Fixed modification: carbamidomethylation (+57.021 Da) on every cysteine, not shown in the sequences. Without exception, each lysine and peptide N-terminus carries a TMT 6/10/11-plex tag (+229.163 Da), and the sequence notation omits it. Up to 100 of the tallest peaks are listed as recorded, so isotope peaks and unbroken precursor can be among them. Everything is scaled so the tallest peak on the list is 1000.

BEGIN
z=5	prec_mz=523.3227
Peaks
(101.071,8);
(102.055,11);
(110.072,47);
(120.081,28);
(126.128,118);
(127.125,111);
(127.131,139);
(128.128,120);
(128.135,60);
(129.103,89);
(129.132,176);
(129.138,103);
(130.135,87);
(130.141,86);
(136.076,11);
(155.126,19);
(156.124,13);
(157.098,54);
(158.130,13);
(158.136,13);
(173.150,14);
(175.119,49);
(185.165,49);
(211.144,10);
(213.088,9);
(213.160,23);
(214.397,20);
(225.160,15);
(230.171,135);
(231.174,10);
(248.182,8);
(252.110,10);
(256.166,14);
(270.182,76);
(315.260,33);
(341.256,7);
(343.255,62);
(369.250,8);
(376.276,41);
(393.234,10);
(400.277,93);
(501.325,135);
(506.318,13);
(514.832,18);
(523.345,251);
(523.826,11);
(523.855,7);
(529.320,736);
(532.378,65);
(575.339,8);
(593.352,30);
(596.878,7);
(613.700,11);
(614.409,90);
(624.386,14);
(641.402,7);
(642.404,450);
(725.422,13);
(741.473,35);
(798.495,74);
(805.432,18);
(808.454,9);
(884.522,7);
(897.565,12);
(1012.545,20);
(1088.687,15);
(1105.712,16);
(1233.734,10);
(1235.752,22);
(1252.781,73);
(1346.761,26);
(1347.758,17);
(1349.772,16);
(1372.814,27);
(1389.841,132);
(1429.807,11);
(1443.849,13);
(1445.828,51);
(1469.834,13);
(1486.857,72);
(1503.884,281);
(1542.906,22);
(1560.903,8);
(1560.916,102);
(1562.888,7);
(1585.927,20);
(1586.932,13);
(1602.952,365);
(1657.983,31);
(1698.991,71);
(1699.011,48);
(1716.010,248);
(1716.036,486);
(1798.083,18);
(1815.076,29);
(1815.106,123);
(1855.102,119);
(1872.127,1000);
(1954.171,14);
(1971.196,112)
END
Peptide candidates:
- IGELVGVLVNHFKSEKR (99%)
Precursor mass error: -0.4 ppm; Intensity explained: 83%; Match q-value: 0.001; Precursor neutral mass: 2611.577 Da; Order not shown by the fragments: K13-E15
Peak annotations: 102.055 [immonium E] | 110.072 [immonium H] | 120.081 [immonium F] | 126.128 [tag reporter] | 127.125 [tag reporter] | 127.131 [tag reporter] | 128.128 [tag reporter] | 128.135 [tag reporter] | 129.103 [int(VG-CO)] | 129.132 [tag reporter] | 129.138 [tag reporter] | 130.135 [tag reporter] | 130.141 [tag reporter] | 157.098 [int(VG)] | 175.119 [y1] | 185.165 [int(LV-CO)] | 213.160 [int(LV)] | 230.171 [tag ion] | 231.174 [tag ion M+1] | 252.110 [int(NH)] | 256.166 [int(VGV)] | 270.182 [int(LVG)] | 315.260 [a1] | 343.255 [b1] | 369.250 [int(LVGV)] | 400.277 [b2] | 501.325 [a3] | 529.320 [b3] | 532.378 [y2] | 614.409 [a4] | 642.404 [b4] | 741.473 [b5] | 798.495 [b6] | 897.565 [b7] | 1088.687 [y5-NH3] | 1105.712 [y5] | 1235.752 [y6-NH3] | 1252.781 [y6] | 1372.814 [y7-NH3] | 1389.841 [y7] | 1486.857 [y8-NH3] | 1503.884 [y8] | 1585.927 [y9-NH3] | 1586.932 [y9-NH3 M+1] | 1602.952 [y9] | 1699.011 [y10-NH3] | 1716.036 [y10] | 1798.083 [y11-NH3] | 1815.106 [y11] | 1855.102 [y12-NH3] | 1872.127 [y12] | 1954.171 [y13-NH3] | 1971.196 [y13]

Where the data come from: The sample originates from Homo sapiens. Recorded for this sample: strain: iPSC line with NKX2-1 GFP and SFTPC tdTomato reporters; material: iPSC-derived alveolar epithelial type 2 cells; genotype: doxycycline-inducible KRAS G12D in AAVS1; extract: whole proteome; tmt mix: doxycycline vs vehicle. The sample was digested using trypsin. Spectra from Q Exactive HF-X. Note that fragments of known charge are reported as if singly charged.